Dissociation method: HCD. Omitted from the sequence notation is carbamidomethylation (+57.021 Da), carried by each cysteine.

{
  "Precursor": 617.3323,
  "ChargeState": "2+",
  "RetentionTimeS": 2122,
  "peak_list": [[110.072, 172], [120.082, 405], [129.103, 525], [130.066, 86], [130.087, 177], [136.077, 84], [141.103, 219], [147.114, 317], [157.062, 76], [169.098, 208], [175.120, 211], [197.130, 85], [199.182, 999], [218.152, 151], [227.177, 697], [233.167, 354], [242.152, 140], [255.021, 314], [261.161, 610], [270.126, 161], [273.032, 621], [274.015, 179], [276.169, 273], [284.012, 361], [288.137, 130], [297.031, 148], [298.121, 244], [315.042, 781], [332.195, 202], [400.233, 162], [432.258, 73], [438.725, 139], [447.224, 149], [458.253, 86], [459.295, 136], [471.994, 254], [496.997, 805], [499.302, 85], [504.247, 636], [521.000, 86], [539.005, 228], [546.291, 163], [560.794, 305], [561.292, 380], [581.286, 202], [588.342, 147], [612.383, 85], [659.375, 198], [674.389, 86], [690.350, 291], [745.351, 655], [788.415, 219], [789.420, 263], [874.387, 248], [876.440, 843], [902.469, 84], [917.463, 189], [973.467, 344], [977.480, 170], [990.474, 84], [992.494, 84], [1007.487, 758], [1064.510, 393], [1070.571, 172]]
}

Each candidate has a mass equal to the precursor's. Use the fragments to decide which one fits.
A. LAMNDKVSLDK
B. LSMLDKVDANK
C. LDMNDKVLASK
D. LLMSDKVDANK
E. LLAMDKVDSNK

Best fit: D

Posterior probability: 0.99
Marked peaks: 147.11 is y1, 261.16 is y2, 332.20 is y3, 447.22 is y4, 546.29 is y5, 674.39 is y6, 789.42 is y7, 876.44 is y8, 438.73 is y8++, 1007.49 is y9, 504.25 is y9++, 560.79 is y10++, 227.18 is b2, 902.47 is b8, 129.10 is y1-H2O, 130.09 is y1-NH3, 990.47 is y9-NH3, 199.18 is a2, 561.29 is y10++ 13C